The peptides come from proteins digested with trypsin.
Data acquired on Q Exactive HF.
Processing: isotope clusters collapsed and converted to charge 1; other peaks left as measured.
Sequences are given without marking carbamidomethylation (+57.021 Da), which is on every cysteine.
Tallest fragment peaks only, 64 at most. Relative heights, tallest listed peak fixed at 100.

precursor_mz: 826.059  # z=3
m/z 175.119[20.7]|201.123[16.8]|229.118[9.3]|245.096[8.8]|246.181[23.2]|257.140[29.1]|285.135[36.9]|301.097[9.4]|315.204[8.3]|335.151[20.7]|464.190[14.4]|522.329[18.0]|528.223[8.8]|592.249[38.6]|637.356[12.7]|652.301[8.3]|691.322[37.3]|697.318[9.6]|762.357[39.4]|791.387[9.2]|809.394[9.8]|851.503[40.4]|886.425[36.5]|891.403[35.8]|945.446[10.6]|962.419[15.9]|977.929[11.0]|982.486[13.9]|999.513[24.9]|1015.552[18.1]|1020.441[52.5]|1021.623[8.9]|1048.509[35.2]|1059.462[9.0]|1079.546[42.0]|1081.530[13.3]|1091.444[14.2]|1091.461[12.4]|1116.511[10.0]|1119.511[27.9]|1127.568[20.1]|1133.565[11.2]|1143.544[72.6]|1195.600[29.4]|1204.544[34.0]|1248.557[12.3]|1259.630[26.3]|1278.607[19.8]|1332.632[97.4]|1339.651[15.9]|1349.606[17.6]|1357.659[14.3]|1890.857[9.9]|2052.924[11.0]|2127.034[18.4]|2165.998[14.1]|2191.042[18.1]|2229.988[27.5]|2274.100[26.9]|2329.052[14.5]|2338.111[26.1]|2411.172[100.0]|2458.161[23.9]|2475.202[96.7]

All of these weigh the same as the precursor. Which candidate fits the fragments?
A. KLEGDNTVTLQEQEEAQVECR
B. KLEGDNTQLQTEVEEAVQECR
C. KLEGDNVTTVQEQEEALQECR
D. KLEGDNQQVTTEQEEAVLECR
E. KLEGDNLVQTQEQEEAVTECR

B, peptide KLEGDNTQLQTEVEEAVQECR.

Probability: 99%
What each peak is: [(175.119, "y1"), (335.151, "y2"), (464.190, "y3"), (592.249, "y4"), (691.322, "y5"), (762.357, "y6"), (886.425, "b8"), (891.403, "y7"), (982.486, "b9-NH3"), (999.513, "b9"), (1020.441, "y8"), (1119.511, "y9"), (1127.568, "b10"), (1248.557, "y10"), (1339.651, "b12-H2O"), (1349.606, "y11"), (1357.659, "b12")]